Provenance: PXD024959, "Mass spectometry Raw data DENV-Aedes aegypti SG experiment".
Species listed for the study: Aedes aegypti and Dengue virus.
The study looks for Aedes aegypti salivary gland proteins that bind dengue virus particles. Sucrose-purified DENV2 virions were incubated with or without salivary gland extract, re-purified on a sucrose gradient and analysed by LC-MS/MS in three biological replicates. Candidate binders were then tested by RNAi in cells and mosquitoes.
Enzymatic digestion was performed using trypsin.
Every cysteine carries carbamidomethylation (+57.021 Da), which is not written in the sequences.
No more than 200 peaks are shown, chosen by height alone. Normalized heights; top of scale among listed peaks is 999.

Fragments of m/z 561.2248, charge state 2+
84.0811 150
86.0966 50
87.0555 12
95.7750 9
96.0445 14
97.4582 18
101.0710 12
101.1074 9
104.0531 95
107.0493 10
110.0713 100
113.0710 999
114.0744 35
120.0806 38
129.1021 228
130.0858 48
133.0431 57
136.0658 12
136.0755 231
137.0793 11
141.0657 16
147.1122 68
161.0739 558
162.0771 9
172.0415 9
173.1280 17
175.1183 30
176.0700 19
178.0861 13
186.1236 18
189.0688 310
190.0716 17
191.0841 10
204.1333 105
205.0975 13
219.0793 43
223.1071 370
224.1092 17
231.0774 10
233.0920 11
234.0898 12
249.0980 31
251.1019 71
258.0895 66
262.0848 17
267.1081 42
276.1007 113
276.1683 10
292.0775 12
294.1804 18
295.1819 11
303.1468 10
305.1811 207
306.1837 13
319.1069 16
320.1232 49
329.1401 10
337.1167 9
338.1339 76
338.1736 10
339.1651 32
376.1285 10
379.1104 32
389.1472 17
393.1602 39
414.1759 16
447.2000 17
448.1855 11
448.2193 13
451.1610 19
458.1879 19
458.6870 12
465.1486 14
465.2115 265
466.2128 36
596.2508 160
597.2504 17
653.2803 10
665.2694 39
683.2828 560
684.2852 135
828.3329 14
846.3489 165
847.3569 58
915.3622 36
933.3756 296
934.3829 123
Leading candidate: GMSYSMCTGK (high)
Monoisotopic mass: 1120.4351 Da
Precursor error: -0.1 ppm
Matched intensity: 74%
Bonds covered: 8 of 9
Stretches of unproven order: G1-M2
Fragment matches: 147.1122 is y1+ +K; 204.1333 is y2+ +G; 305.1811 is y3+ +T; 465.2115 is y4+ +C; 596.2508 is y5+ +M; 683.2828 is y6+ +S; 846.3489 is y7+ +Y; 933.3756 is y8+ +S; 189.0688 is b2+ +GM; 276.1007 is b3+ +S; 129.1021 is y1-H2O+; 130.0858 is y1-NH3+; 186.1236 is y2-H2O+; 447.2000 is y4-H2O+; 448.1855 is y4-NH3+; 665.2694 is y6-H2O+; 828.3329 is y7-H2O+; 915.3622 is y8-H2O+; 458.1879 is y8-H2O++; 258.0895 is b3-H2O+; 161.0739 is a2+; 191.0841 is int MS-CO; 219.0793 is int MS; 223.1071 is int SY-CO; 233.0920 is int SY-H2O; 234.0898 is int CT-CO; 251.1019 is int SY; 262.0848 is int CT; 292.0775 is int MC; 319.1069 is int CTG; 320.1232 is int SYS-H2O; 338.1339 is int SYS; 379.1104 is int SMC; 84.0811 is imm(K-NH3); 101.1074 is imm(K); 104.0531 is imm(M); 133.0431 is imm(C(cam)); 136.0755 is imm(Y); 137.0793 is imm(Y) 13C; 162.0771 is a2+ 13C; 190.0716 is b2+ 13C; 224.1092 is int SY-CO 13C; 306.1837 is y3+ 13C; 458.6870 is y8-H2O++ 13C; 466.2128 is y4+ 13C; 597.2504 is y5+ 13C; 684.2852 is y6+ 13C; 847.3569 is y7+ 13C; 934.3829 is y8+ 13C